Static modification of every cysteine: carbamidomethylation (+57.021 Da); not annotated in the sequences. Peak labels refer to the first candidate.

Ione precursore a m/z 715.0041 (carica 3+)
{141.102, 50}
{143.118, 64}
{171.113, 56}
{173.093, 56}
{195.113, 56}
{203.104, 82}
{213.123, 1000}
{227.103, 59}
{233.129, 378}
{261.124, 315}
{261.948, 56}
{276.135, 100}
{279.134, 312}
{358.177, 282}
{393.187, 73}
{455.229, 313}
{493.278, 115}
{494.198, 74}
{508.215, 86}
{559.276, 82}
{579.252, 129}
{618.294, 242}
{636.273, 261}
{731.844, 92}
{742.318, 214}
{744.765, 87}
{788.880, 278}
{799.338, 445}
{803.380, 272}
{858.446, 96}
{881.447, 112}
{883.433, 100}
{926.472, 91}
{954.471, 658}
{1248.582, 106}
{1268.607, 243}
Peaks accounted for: 195.113 internal-PP; 233.129 a2; 261.124 b2; 276.135 internal-FQ; 279.134 y2; 358.177 b3; 455.229 b4; 508.215 internal-PSDHA; 579.252 internal-PSDHAA; 618.294 b5; 742.318 y7-H2O; 883.433 b8; 926.472 a9; 954.471 b9; 1268.607 b12-H2O
Best hit: YPPPYPPAAFQGPSDHAAYP (prob. 0.90)
Formula: C103H135N23O28 | Theoretical neutral mass: 2141.9847 Da | Error: +2.7 ppm | Explained intensity: 50% | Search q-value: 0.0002 | Protein match: Phospholipid scramblase 1 (Plscr1, Q9JJ00) | Location: 21-40 | Protein's organism: Mus musculus

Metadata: No protease step here; the peptides were measured undigested. The mass spectrometer used for acquisition was Q Exactive.